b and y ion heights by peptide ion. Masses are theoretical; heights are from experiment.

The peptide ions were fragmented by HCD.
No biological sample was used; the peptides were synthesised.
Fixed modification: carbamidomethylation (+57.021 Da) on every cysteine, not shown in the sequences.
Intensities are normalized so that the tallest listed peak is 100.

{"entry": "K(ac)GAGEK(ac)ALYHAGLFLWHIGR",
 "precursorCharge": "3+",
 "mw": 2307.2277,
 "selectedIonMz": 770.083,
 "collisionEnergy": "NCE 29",
 "peakList": [[175.119, 2, "y1"], [228.134, 44, "b2"], [232.140, 8, "y2"], [299.171, 53, "b3"], [345.224, 9, "y3"], [356.193, 4, "b4"], [482.283, 19, "y4"], [485.235, 10, "b5"], [570.296, 20, "b10 2+"], [605.814, 14, "b11 2+"], [634.325, 14, "b12 2+"], [653.862, 28, "y11 2+"], [655.341, 11, "b6"], [668.363, 26, "y5"], [690.867, 9, "b13 2+"], [726.378, 13, "b7"], [735.394, 21, "y12 2+"], [764.401, 34, "b14 2+"], [781.447, 17, "y6"], [791.936, 12, "y13 2+"], [827.454, 26, "y14 2+"], [839.462, 8, "b8"], [912.507, 45, "y15 2+"], [928.515, 24, "y7"], [977.028, 18, "y16 2+"], [982.513, 4, "b17 2+"], [1002.525, 9, "b9"], [1005.539, 79, "y17 2+"], [1041.058, 78, "y18 2+"], [1069.568, 100, "y19 2+"], [1098.621, 44, "y9"], [1169.658, 35, "y10"], [1306.717, 17, "y11"], [1469.780, 8, "y12"]]}

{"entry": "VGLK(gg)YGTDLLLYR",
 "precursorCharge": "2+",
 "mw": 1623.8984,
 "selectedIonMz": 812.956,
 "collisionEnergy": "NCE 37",
 "peakList": [[157.097, 3, "b2"], [175.119, 14, "y1"], [270.181, 2, "b3"], [338.182, 9, "y2"], [451.266, 10, "y3"], [512.319, 6, "b4"], [564.350, 6, "y4"], [675.382, 2, "b5"], [677.434, 29, "y5"], [792.461, 7, "y6"], [893.509, 10, "y7"], [950.531, 79, "y8"], [1113.594, 100, "y9"], [1355.732, 11, "y10"], [1525.837, 2, "y12"]]}

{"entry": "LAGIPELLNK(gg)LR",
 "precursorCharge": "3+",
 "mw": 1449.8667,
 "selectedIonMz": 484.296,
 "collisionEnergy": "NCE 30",
 "peakList": [[175.119, 5, "y1"], [185.128, 12, "b2"], [242.150, 14, "b3"], [288.203, 9, "y2"], [355.234, 5, "b4"], [379.238, 2, "y5 2+"], [435.780, 2, "y6 2+"], [452.287, 2, "b5"], [530.341, 8, "y3"], [548.827, 100, "y8 2+"], [581.329, 11, "b6"], [605.369, 2, "y9 2+"], [644.384, 40, "y4"], [694.413, 5, "b7"], [757.468, 24, "y5"], [870.552, 16, "y6"], [999.595, 8, "y7"], [1096.647, 14, "y8"]]}